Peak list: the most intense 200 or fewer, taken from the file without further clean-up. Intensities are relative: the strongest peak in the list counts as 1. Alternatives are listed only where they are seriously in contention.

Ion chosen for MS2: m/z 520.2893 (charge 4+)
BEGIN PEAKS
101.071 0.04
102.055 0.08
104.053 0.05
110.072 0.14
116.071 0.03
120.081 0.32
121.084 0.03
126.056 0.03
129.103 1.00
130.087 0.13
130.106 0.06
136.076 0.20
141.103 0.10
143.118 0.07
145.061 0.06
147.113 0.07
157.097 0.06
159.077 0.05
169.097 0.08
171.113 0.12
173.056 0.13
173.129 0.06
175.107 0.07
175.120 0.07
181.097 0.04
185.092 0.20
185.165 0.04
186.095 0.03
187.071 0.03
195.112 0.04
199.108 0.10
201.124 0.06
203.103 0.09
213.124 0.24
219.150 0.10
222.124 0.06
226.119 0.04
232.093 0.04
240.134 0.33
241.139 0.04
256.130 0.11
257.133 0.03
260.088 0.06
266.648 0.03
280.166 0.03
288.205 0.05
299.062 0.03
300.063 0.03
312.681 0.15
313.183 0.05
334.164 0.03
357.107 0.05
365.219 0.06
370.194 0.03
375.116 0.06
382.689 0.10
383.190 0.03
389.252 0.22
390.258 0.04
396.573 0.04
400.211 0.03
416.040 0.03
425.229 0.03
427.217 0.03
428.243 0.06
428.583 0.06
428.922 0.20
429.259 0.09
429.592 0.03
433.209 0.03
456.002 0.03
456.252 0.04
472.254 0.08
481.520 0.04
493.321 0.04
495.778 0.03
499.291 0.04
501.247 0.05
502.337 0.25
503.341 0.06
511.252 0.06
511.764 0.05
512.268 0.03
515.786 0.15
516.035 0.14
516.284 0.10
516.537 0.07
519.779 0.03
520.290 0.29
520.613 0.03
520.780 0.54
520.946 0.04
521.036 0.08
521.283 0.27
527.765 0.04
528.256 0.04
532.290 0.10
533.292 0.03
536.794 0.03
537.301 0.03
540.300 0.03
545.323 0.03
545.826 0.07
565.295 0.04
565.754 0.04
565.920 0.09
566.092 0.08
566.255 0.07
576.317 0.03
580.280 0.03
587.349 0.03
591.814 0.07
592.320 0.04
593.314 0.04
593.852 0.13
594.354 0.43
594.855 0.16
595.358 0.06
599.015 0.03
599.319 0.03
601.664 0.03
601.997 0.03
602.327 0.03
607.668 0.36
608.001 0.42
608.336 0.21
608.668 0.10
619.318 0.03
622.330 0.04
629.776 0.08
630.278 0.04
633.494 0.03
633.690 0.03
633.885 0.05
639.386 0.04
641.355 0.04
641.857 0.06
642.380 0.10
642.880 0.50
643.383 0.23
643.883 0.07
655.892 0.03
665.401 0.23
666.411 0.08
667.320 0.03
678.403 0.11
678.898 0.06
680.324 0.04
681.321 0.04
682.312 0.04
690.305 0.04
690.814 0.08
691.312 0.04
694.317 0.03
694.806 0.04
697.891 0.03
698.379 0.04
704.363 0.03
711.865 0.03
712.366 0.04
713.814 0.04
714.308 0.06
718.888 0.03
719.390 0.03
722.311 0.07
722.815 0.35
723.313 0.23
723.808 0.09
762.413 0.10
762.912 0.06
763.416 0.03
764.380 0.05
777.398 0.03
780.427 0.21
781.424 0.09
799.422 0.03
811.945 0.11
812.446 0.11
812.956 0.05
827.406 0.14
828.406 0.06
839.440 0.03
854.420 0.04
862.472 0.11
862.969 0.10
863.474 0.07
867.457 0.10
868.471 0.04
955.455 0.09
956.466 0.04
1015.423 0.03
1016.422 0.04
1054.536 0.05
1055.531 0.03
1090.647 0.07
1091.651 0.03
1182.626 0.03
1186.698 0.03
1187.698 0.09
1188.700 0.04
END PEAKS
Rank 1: EKPTVELVKVTDDMKAFK (99%)
Mods: none
Calculated mass: 2077.1129 Da
Precursor error: +7.3 ppm
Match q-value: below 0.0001
Neutral mass: 2077.128 Da
Order not shown by the fragments: E1-K2, A16-F17
Interpreted peaks:
102.055: a1
104.053: M immonium
120.081: F immonium
121.084: F immonium M+1
129.103: y1-H2O
130.087: y1-NH3
130.106: y1-H2O M+1
147.113: y1
169.097: b3-H2O++
240.134: b2-H2O
241.139: b2-H2O M+1
312.681: y5++
313.183: y5++ M+1
365.219: y3
370.194: y6++
427.217: internal PTVE
456.002: y16++++
456.252: b4
493.321: y4
515.786: p-H2O++++
516.035: p-NH3++++
516.284: p-NH3++++ M+1
516.537: p-NH3++++ M+2
520.290: p++++
527.765: y9++
591.814: y10++
592.320: y10++ M+1
607.668: y16+++
608.001: y16+++ M+1
608.336: y16+++ M+2
608.668: y16+++ M+3
641.355: y11++
641.857: y11++ M+1
697.891: y12++
718.888: b13-H2O++
719.390: b13-H2O++ M+1
762.413: y13++
762.912: y13++ M+1
763.416: y13++ M+2
811.945: y14++
812.446: y14++ M+1
854.420: y7
862.472: y15++
862.969: y15++ M+1
863.474: y15++ M+2
955.455: y8
956.466: y8 M+1
1054.536: y9
1055.531: y9 M+1
1182.626: y10
Likely also present: DGSDYITLR/2 at m/z 520.26, with b2 173.056, y1 175.120, b3 260.088, y2 288.205, b4 375.116, y3 389.252, y4 502.337, y5 665.401, y6 780.427, y7 867.457

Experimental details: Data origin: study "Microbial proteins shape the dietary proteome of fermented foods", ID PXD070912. Sample conditions: material: tempeh; extract: SDS lysate, S-Trap tryptic peptides. Protease used: trypsin. For these measurements the instrument was Orbitrap Exploris 480 and fragmentation was done by HCD.